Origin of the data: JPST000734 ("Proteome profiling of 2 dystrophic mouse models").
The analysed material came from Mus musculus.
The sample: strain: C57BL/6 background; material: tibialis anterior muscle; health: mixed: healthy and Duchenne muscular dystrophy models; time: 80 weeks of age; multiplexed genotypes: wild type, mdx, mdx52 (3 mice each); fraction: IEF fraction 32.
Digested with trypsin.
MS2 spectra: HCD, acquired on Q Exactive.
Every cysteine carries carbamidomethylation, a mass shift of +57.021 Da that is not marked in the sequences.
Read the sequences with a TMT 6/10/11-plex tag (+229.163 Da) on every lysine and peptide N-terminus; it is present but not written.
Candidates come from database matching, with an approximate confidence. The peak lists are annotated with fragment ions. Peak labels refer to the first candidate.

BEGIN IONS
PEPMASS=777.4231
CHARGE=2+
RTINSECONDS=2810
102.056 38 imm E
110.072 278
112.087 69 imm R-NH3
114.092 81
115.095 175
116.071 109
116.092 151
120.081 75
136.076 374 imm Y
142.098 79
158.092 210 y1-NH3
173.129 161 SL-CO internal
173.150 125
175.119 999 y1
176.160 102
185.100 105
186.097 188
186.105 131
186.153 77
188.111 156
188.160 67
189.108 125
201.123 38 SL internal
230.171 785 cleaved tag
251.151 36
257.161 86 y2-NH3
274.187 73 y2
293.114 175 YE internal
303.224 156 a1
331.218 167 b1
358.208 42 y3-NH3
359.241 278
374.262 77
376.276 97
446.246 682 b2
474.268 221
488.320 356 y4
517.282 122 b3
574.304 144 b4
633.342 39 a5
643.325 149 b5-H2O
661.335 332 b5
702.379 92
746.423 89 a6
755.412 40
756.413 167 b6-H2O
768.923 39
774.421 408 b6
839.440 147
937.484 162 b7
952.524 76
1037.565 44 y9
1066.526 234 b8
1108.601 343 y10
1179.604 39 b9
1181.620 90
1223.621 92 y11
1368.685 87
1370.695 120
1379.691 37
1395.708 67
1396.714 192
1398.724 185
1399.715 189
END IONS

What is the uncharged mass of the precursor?
The calculation (m/z − 1.00728) × 2 returns 1552.832 Da.

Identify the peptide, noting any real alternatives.
TDAGSLYELTVR (confidence 99%)

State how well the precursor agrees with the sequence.
Theory gives m/z 777.4223; the error is then +1.1 ppm.

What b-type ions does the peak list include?
b1, b2, b3, b4, b5, b6, b7, b8 and b9.

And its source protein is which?
F-box only protein 2 (Fbxo2, Q80UW2), residues 215 to 226.

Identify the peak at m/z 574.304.
For m/z 574.304, the assignment is b4: the first 4 residues (TDAG), charge 1+.